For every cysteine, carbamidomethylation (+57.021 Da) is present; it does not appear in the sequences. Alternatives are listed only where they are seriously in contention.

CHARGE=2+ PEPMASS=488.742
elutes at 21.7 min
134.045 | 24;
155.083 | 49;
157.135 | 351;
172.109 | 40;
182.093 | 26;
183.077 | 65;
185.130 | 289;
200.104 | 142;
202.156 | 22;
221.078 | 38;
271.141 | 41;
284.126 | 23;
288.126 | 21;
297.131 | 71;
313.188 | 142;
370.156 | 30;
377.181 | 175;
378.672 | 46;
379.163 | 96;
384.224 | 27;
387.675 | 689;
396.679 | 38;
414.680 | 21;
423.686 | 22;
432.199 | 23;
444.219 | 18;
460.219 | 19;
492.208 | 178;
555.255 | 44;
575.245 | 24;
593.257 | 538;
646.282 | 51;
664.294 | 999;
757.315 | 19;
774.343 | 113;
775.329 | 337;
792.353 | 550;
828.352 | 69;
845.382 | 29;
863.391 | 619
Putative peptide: IAQATDRSD [very strong]
Calculated monoisotopic mass: 975.4621 Da
Bond coverage: 8 of 8
Source protein: Putative E3 ubiquitin-protein ligase UBR7 (UBR7, Q8N806)
Taxon: Homo sapiens
Precursor neutral mass: 975.469 Da
Order not shown by the fragments: none
Peak labels: 134.045 y1, 221.078 y2, 377.181 y3, 492.208 y4, 593.257 y5, 297.131 y5^2+, 664.294 y6, 792.353 y7, 396.679 y7^2+, 863.391 y8, 432.199 y8^2+, 185.130 b2, 313.188 b3, 384.224 b4, 575.245 y5-H2O, 288.126 y5-H2O^2+, 646.282 y6-H2O, 774.343 y7-H2O, 775.329 y7-NH3, 387.675 y7-H2O^2+, 845.382 y8-H2O, 423.686 y8-NH3^2+, 157.135 a2, 172.109 internal AQ-CO, 200.104 internal AQ, 271.141 internal AQA, 444.219 internal ATDR, 460.219 internal TDRS

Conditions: Source species: Homo sapiens. Fragmentation was carried out by HCD.